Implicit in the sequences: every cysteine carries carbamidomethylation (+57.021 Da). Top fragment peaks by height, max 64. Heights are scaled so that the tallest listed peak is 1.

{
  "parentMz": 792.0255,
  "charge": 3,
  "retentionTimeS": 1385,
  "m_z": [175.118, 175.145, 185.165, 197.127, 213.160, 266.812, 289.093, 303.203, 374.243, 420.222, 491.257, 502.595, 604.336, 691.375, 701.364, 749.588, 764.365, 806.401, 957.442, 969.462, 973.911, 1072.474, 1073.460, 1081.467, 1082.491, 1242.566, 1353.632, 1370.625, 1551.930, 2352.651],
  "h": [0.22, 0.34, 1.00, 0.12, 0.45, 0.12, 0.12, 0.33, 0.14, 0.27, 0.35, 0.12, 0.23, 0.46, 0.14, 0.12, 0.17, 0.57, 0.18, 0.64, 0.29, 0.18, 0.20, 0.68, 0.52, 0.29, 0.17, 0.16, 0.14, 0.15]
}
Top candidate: LVSECDGDKQCIYDSLATGSR, probability 99%
Modified residues: only the fixed ones
Molecular formula: C96H156N28O38S2
Theoretical neutral mass: 2373.0577 Da
Backbone bonds with an ion: 10 of 20
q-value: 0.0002
Stretches of unproven order: L1-V2, S3-K9, C11-I12, T18-S20
What each peak is: y1 175.12 | y4 420.22 | y5 491.26 | y6 604.34 | y7 691.38 | y8 806.40 | y9 969.46 | y11 1242.57 | y12 1370.63 | y19++ 1081.47 | b2 213.16 | y12-NH3 1353.63 | y19-H2O++ 1072.47 | a2 185.17

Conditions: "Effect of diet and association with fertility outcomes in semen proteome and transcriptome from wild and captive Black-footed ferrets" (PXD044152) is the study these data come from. The origin of the sample is Mustela nigripes. The sample: material: semen (pooled by diet group); method: C18 nanoLC 60 min, Orbitrap Exploris 480, data-dependent acquisition. Peptides were produced with trypsin as the protease.